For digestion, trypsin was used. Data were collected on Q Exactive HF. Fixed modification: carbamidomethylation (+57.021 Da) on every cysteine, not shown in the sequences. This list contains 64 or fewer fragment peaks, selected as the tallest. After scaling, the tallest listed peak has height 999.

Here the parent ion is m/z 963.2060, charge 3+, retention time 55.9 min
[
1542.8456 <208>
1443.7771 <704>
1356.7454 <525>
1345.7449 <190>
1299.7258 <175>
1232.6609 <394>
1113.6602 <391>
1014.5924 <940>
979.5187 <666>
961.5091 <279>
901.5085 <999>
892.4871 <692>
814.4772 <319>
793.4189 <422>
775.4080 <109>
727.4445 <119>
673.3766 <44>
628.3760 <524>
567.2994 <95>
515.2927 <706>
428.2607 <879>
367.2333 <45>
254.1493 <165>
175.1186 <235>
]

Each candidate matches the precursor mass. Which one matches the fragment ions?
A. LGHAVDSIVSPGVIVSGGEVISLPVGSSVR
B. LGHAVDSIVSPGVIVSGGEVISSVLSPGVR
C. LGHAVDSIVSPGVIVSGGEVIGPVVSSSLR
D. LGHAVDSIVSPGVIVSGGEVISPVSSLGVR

B - LGHAVDSIVSPGVIVSGGEVISSVLSPGVR. Matched ions (b and y): 16 for A, 20 for B, 15 for C and 16 for D.

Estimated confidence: 0.99
Assigned peaks: 175.1186 (y1); 254.1493 (internal PGV); 367.2333 (internal PGVI); 428.2607 (y4); 515.2927 (y5); 567.2994 (b12(2+)); 628.3760 (y6); 673.3766 (b14(2+)); 727.4445 (y7); 775.4080 (b8-H2O); 793.4189 (b8); 814.4772 (y8); 892.4871 (b9); 901.5085 (y9); 961.5091 (b10-H2O); 979.5187 (b10); 1014.5924 (y10); 1113.6602 (y11); 1232.6609 (b13); 1299.7258 (y13); 1345.7449 (b14); 1356.7454 (y14); 1443.7771 (y15); 1542.8456 (y16)